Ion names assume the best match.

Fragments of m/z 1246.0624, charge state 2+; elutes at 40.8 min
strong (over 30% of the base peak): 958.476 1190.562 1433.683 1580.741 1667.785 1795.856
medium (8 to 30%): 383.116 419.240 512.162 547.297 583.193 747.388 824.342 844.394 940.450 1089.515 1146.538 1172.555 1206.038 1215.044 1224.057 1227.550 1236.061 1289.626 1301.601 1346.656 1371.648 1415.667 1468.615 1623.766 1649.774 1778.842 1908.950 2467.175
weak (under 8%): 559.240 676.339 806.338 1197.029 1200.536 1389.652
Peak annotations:
  419.24 y3 +PFR
  547.30 y4 +Q
  676.34 y5 +E
  747.39 y6 +A
  958.48 y8 +PN
  1089.52 y9 +M
  1190.56 y10 +T
  1289.63 y11 +V
  1346.66 y12 +G
  1433.68 y13 +S
  1580.74 y14 +F
  1667.79 y15 +S
  1795.86 y16 +Q
  1908.95 y17 +L
  383.12 b4
  512.16 b5 +E
  583.19 b6 +A
  824.34 b8 +LQ
  844.39 y7-NH3
  940.45 y8-H2O
  1172.56 y10-H2O
  1415.67 y13-H2O
  1649.77 y15-H2O
  1778.84 y16-NH3
  806.34 b8-H2O
Plausible peptides:
  SAAEEALQSFSGVTMPNAEQPFR and an aluminium ion in place of three protons (+23.958 Da), position not fixed by the fragments [probable, 90%]
Precursor neutral mass: 2490.110 Da

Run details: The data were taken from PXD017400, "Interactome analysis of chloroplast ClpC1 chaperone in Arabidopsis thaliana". Sample: Arabidopsis thaliana. Conditions of this sample: material: rosette leaf, StrepTactin affinity eluate. Protease used: trypsin. The data come from Q Exactive.